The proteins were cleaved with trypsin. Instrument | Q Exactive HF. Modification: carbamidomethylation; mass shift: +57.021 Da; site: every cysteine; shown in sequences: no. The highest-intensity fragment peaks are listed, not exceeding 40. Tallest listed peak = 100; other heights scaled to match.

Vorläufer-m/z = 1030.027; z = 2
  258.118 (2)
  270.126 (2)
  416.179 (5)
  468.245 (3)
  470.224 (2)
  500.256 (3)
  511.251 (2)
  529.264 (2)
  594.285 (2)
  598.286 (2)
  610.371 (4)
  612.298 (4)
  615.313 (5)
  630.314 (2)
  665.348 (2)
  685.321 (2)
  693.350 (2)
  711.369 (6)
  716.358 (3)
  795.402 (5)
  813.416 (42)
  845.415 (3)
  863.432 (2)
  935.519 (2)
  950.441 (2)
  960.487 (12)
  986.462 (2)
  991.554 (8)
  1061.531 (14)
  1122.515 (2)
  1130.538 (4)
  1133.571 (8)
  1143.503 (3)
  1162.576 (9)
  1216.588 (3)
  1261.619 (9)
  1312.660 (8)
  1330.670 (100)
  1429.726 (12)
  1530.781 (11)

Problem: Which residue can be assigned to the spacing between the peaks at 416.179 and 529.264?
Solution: Subtraction gives 113.085, which matches the residue mass of leucine or isoleucine (L/I) (113.084).

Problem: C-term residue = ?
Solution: Lysine (K)

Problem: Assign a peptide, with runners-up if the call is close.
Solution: TGEQLTVPATTFPTFSFSK
How sure: 99%

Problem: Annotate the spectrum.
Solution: 416.18 -> b4; 468.25 -> y4; 511.25 -> b5-H2O; 529.26 -> b5; 598.29 -> y5-NH3; 612.30 -> b6-H2O; 615.31 -> y5; 630.31 -> b6; 711.37 -> b7-H2O; 716.36 -> y6; 795.40 -> y7-H2O; 813.42 -> y7; 960.49 -> y8; 1061.53 -> y9; 1162.58 -> y10; 1216.59 -> y11-NH3; 1312.66 -> y12-H2O; 1330.67 -> y12; 1429.73 -> y13; 1530.78 -> y14

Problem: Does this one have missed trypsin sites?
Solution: There are none.

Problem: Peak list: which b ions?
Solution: b4, b5 and b6.

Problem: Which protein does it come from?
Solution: DNA-binding protein HU, putative (BN1205_068750, B9Q8C4, Toxoplasma gondii), residues 185 to 203.

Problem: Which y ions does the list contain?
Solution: y4, y5, y6, y7, y8, y9, y10, y12, y13 and y14.